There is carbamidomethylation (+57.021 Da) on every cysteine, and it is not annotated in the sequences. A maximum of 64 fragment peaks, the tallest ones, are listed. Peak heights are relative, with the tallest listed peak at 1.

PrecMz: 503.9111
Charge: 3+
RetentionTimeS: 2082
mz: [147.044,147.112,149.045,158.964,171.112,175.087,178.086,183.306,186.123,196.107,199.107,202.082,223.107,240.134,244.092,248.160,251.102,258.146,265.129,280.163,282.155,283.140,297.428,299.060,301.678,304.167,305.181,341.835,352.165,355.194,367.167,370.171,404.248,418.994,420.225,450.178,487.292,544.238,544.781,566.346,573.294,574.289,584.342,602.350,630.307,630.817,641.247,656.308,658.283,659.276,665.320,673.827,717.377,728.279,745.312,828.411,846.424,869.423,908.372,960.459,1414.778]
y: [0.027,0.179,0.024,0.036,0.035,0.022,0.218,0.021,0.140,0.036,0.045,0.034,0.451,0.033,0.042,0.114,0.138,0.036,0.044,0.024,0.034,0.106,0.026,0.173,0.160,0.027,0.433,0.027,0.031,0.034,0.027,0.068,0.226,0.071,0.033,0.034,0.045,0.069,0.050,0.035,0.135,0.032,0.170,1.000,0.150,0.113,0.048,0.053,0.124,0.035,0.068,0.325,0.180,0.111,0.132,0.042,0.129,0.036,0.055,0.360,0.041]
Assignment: YSNGKNEDPTVGTK (very strong, 99%)
Chemical formula: C63H100N18O25
Calculated mass: 1508.7107 Da
Error: +0.5 ppm
Cleavages seen: 12 of 13
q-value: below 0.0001
Source protein: Major outer membrane protein (Bd0427, Q6MQN4)
Location: 136-149
Species: Bdellovibrio bacteriovorus
Observed mass: 1508.711 Da
Residues the ladder does not order: P9-T10
Ions assigned: {"y1": 147.112, "internal PT-CO": 171.112, "internal GK": 186.123, "internal PT": 199.107, "internal SN": 202.082, "a2": 223.107, "internal TVG-H2O": 240.134, "internal NE": 244.092, "y2": 248.160, "b2": 251.102, "internal TVG": 258.146, "y6++": 301.678, "y3": 305.181, "internal PTVG": 355.194, "y4": 404.248, "y10++": 544.781, "y11++": 573.294, "y6-H2O": 584.342, "y6": 602.350, "y12++": 630.307, "y13-NH3++": 665.320, "y13++": 673.827, "y7": 717.377, "y8-H2O": 828.411, "y8": 846.424, "b8": 908.372, "y9": 960.459}

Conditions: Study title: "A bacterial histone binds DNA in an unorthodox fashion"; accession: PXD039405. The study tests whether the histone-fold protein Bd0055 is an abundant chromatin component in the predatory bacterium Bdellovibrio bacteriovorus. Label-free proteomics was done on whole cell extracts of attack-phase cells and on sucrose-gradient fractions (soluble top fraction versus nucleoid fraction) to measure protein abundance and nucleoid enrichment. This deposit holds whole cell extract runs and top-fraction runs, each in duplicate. Sample conditions: organism: Bdellovibrio bacteriovorus; material: cells; extract: whole cell extract; method: Q Exactive, HCD, 120 min gradient. Proteins were digested with trypsin. MS2 fragmentation method: HCD.